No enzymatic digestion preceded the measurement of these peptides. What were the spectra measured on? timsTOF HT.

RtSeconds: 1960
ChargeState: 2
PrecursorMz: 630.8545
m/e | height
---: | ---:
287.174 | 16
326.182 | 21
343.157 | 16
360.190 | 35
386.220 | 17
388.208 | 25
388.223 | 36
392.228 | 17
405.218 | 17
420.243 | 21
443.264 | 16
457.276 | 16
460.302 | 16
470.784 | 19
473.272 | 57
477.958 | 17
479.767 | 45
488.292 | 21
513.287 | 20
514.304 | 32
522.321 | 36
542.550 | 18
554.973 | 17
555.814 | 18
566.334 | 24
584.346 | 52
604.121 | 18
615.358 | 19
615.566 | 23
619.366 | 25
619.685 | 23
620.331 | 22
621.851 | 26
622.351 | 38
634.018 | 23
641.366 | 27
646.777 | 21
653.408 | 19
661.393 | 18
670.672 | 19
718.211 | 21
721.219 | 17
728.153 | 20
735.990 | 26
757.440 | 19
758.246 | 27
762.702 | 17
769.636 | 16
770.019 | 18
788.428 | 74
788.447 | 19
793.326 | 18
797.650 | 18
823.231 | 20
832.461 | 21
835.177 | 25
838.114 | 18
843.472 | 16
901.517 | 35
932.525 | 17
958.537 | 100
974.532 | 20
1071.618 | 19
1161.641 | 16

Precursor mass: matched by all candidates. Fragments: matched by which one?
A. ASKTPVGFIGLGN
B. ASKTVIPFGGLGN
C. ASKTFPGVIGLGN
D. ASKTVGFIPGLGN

Option A: ASKTPVGFIGLGN. Per candidate, the matched b and y ions number 13 for A, 8 for B, 10 for C and 8 for D.

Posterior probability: 99%
Peaks accounted for: 287.17 is b3 | 343.16 is y4-NH3 | 360.19 is y4 | 388.22 is b4 | 473.27 is y5 | 479.77 is b10++ | 514.30 is internal PVGFI | 555.81 is b12-H2O++ | 566.33 is b6-H2O | 584.35 is b6 | 620.33 is y6 | 621.85 is precursor-H2O++ | 622.35 is precursor-H2O++ M+1 | 641.37 is b7 | 788.43 is b8 | 901.52 is b9 | 958.54 is b10 | 974.53 is y10 | 1071.62 is b11